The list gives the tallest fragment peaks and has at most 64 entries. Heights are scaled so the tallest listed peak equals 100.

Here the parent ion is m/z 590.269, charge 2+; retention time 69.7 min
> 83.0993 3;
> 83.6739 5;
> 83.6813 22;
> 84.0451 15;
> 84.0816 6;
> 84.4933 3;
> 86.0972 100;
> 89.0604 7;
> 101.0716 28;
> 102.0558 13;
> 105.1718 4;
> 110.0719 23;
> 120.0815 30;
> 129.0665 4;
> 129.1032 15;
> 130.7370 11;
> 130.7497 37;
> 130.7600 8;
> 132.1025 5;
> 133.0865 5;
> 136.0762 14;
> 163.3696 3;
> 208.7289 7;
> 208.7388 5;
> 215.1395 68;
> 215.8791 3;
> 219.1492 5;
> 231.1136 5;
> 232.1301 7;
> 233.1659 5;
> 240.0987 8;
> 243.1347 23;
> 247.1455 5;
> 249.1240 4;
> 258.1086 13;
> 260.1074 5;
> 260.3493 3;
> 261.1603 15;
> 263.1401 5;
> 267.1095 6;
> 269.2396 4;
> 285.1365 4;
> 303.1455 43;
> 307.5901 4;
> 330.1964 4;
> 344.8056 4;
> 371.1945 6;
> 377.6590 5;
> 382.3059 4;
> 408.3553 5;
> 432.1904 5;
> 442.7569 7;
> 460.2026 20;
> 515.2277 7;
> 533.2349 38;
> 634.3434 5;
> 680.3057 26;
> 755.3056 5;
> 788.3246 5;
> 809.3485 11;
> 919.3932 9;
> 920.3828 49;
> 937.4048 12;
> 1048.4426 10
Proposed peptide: LEQEFTEHF 99%
PTMs: none; Theoretical neutral mass: 1178.5244 Da; Bond coverage: 6 of 8; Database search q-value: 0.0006; Protein match: Disks large homolog 1 (DLG1, Q12959); Residues: 860-868; Residues the ladder does not order: L1-E2, H8-F9
Fragment annotation:
mz,ion
84.0451,E-18 immonium
86.0972,L/I immonium
101.0716,Q immonium
102.0558,E immonium
110.0719,H immonium
120.0815,F immonium
215.1395,a2
231.1136,int(FT-18)
240.0987,int(EQ-18)
243.1347,b2
249.1240,int(FT)
258.1086,int(EQ)
267.1095,int(EH)
285.1365,y2-18
303.1455,y2
371.1945,b3
432.1904,y3
460.2026,y7-18^2
515.2277,y4-18
533.2349,y4
680.3057,y5
809.3485,y6
919.3932,y7-18
920.3828,y7-17
937.4048,y7
1048.4426,y8-18

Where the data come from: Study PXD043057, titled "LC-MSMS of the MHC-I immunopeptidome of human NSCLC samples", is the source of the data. The sample analysed here came from Homo sapiens. The sample: material: lung tumor tissue; clinical group: non-small cell lung carcinoma; extract: MHC class I immunoprecipitation (W6/32), eluted peptides. These are peptides measured without any protease digest. Instrument used: orbitrap.